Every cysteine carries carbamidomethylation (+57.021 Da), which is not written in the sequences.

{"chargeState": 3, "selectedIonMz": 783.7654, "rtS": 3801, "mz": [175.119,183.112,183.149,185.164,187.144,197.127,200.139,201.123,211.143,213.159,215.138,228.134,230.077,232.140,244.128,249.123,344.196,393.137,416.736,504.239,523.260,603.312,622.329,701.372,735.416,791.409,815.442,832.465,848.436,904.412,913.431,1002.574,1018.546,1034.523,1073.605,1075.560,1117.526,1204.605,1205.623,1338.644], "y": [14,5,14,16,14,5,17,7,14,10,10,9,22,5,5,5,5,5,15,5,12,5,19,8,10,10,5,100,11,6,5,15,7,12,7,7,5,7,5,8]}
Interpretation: VLGTFEKETLSAAGLPLVANYR, 90%
PTMs: none
Formula: C107H173N27O32
Precursor error: +0.2 ppm
Intensity explained: 64%
Bond coverage: 8 of 21
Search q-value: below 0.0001
Protein's organism: Phaeodactylum tricornutum
Residues whose order the peaks leave open: V1-L2, G3-A12, G14-L15, A19-Y21
Explained peaks:
mz,ion
175.12,y1
523.26,y4
622.33,y5
735.42,y6
832.47,y7
416.74,y7++
1002.57,y9
1073.61,y10
213.16,b2
815.44,y7-NH3
185.16,a2
183.11,internal LS-H2O
183.15,internal LP-CO
187.14,internal TL-CO
197.13,internal TL-H2O
201.12,internal LS
211.14,internal LP
215.14,internal TL
249.12,internal TF

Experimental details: Derived from Phaeodactylum tricornutum. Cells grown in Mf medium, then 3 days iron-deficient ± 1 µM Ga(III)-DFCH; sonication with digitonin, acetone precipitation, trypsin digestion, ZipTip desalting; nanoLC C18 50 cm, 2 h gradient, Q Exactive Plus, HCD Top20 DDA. Sample conditions: material: cells. The enzyme used for digestion was trypsin. The instrument used was Q Exactive Plus.